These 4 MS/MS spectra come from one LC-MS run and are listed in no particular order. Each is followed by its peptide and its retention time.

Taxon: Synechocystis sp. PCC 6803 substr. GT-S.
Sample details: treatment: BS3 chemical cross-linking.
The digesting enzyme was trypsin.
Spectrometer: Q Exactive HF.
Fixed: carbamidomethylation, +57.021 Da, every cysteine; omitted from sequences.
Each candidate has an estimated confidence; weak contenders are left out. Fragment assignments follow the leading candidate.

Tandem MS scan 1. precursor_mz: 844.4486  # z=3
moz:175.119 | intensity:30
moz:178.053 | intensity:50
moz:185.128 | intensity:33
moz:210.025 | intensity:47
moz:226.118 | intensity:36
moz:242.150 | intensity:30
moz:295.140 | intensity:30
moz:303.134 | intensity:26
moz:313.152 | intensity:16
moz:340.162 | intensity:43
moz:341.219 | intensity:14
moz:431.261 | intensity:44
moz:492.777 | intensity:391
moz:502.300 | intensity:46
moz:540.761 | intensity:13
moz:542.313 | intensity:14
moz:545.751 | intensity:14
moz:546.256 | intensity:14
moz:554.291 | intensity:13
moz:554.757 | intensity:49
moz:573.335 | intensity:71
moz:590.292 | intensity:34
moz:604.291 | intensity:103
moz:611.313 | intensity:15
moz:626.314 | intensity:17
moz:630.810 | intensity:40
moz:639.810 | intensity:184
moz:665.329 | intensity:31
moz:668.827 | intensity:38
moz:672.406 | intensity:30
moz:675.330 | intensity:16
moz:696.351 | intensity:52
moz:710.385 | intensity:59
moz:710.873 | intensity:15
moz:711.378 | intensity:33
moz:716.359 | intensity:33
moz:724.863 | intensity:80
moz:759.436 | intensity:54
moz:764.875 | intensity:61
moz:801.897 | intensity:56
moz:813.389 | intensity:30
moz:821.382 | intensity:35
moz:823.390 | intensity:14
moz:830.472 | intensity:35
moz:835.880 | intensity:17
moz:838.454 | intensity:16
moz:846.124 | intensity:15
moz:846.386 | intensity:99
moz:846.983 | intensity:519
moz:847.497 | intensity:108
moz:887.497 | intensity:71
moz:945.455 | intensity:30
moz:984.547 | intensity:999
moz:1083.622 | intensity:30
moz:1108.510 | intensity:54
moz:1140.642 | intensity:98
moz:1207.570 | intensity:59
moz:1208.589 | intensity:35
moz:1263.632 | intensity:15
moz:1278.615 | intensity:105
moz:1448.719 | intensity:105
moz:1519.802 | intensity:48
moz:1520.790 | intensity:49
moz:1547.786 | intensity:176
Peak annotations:
- 185.128: internal-AL
- 226.118: internal-PGA
- 242.150: internal-ALG
- 313.152: internal-PGAS
- 341.219: internal-VALG
- 431.261: y4
- 492.777: y11 2+
- 502.300: y5
- 542.313: y12 2+
- 545.751: b9-H2O 2+
- 546.256: b9-H2O 2+ isotope
- 554.757: b9 2+
- 573.335: y6
- 604.291: b10 2+
- 630.810: b11-H2O 2+
- 639.810: b11 2+
- 672.406: y7
- 696.351: b12 2+
- 716.359: b13-NH3 2+
- 724.863: b13 2+
- 759.436: y8
- 830.472: y9
- 838.454: precursor-H2O 3+
- 887.497: y10
- 945.455: b8
- 984.547: y11
- 1083.622: y12
- 1108.510: b9
- 1140.642: y13
- 1207.570: b10
- 1278.615: b11
- 1448.719: b13
- 1519.802: a14
- 1547.786: b14
Best hit: CLN[Deamidated]GLRETYVALGVPGASVAAGVQK (probable, 90%)
Eluted at 64.8 min

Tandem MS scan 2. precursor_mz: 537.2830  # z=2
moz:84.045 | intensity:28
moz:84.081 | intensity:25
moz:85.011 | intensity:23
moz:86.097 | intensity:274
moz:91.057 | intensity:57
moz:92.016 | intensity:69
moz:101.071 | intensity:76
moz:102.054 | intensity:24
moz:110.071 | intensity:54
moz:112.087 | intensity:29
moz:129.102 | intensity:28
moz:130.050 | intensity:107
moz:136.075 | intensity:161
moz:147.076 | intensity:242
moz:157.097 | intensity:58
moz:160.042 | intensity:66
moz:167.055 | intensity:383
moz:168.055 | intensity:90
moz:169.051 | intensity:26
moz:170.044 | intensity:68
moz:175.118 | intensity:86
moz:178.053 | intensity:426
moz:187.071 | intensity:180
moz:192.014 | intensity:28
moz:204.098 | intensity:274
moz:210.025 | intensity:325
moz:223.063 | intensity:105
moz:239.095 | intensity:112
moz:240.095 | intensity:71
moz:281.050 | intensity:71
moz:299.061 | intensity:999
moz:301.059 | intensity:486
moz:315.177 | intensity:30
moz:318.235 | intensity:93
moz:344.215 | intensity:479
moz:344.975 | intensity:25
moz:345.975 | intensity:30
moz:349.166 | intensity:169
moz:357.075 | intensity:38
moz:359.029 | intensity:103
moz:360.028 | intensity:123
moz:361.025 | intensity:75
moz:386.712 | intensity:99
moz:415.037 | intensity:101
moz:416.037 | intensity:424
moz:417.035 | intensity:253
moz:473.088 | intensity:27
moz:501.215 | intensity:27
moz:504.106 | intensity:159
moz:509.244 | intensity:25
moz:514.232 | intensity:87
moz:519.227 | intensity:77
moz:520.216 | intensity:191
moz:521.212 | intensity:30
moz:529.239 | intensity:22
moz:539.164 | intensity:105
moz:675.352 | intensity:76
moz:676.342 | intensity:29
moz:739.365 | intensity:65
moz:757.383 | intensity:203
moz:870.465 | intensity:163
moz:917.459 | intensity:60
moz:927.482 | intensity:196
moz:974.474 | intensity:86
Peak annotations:
- 84.045: Imm-E-H2O
- 86.097: Imm-L/I
- 101.071: Imm-Q
- 102.054: Imm-E
- 112.087: Imm-R-NH3
- 129.102: a2
- 130.050: y1-NH3
- 147.076: y1
- 157.097: b2
- 187.071: y2-NH3
- 204.098: y2
- 739.365: b7-H2O
- 757.383: b7
- 870.465: b8
- 917.459: y8
- 927.482: b9
- 974.474: y9
Best hit: VGSLREDIGQ (secure, 98%)
Eluted at 34.9 min

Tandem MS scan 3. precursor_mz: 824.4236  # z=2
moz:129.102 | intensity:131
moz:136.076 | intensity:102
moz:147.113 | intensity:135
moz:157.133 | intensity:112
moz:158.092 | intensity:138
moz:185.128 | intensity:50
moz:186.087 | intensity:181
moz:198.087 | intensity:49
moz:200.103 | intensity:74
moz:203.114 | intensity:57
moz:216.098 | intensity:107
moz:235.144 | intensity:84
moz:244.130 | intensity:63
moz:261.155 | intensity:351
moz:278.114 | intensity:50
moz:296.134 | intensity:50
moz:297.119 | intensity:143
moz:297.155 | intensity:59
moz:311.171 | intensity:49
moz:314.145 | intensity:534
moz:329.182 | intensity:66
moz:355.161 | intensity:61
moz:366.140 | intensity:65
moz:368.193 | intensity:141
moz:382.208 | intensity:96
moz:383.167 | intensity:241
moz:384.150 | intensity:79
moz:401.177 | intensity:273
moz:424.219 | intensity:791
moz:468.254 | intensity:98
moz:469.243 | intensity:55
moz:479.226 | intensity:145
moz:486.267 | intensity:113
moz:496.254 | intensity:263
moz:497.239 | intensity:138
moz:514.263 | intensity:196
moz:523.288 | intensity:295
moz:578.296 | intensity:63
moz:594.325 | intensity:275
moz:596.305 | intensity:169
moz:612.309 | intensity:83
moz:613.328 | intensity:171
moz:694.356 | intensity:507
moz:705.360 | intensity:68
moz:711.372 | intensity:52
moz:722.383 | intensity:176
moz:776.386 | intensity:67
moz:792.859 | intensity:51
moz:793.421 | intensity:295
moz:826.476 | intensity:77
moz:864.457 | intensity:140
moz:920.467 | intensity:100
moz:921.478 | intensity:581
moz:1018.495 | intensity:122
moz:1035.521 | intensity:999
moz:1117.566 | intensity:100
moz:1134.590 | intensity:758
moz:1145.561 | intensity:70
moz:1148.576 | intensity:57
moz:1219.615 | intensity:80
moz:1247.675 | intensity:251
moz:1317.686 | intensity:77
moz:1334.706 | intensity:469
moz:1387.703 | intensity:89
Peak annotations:
- 129.102: y1-H2O
- 136.076: Imm-Y
- 147.113: y1
- 158.092: a2
- 186.087: b2
- 198.087: internal-QS-H2O
- 200.103: internal-AQ
- 216.098: internal-QS
- 244.130: y2-NH3
- 261.155: y2
- 278.114: internal-YN
- 296.134: b3-H2O
- 297.119: b3-NH3
- 311.171: internal-QSL-H2O
- 314.145: b3
- 329.182: internal-QSL
- 383.167: b4-H2O
- 384.150: b4-NH3
- 401.177: b4
- 424.219: y3
- 486.267: a5
- 496.254: b5-H2O
- 497.239: b5-NH3
- 514.263: b5
- 523.288: y4
- 594.325: y5
- 596.305: b6-NH3
- 613.328: b6
- 705.360: y6-NH3
- 722.383: y6
- 793.421: y7
- 864.457: y8
- 921.478: y9
- 1018.495: y10-NH3
- 1035.521: y10
- 1117.566: y11-NH3
- 1134.590: y11
- 1247.675: y12
- 1317.686: y13-NH3
- 1334.706: y13
- 1387.703: b14
Best hit: NAQSLVNGAAQAVYNK (secure, 99%)
Eluted at 50.2 min

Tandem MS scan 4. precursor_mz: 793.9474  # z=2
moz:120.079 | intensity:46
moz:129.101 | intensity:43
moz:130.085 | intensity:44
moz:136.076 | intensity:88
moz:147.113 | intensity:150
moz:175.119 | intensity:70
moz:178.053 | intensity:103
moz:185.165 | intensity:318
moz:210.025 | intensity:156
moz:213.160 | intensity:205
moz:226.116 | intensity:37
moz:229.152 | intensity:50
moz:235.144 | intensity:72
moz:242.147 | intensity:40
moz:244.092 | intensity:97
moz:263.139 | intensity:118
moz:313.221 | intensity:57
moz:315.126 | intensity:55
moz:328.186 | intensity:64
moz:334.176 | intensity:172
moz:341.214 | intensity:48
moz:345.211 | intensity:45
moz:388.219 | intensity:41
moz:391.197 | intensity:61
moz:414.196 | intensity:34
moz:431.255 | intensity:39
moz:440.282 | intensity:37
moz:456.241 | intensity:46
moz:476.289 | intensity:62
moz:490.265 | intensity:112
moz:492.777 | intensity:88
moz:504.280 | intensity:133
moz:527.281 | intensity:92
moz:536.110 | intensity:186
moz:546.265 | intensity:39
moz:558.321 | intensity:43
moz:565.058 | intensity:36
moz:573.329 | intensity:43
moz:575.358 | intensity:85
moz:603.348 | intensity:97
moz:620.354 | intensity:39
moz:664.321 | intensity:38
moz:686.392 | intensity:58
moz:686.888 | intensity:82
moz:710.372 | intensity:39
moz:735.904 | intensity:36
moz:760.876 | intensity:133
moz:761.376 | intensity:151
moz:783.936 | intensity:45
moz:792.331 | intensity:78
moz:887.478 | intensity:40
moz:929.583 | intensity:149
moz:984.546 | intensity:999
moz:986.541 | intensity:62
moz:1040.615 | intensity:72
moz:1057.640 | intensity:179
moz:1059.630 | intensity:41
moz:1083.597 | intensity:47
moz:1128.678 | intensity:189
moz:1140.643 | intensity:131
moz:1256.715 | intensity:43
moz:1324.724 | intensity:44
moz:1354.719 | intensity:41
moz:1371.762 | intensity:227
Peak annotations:
- 129.101: y1-H2O
- 130.085: y1-NH3
- 136.076: Imm-Y
- 147.113: y1
- 226.116: internal-PGA
- 235.144: a2
- 242.147: internal-ALG
- 263.139: b2
- 334.176: b3
- 341.214: internal-VALG
- 431.255: y4
- 476.289: a5
- 492.777: y11 2+
- 504.280: b5
- 573.329: y6
- 575.358: a6
- 603.348: b6
- 984.546: y11
- 1083.597: y12
- 1140.643: y13
Best hit: YVALGVPGASVAAGVQK (secure, 99%)
Eluted at 53.2 min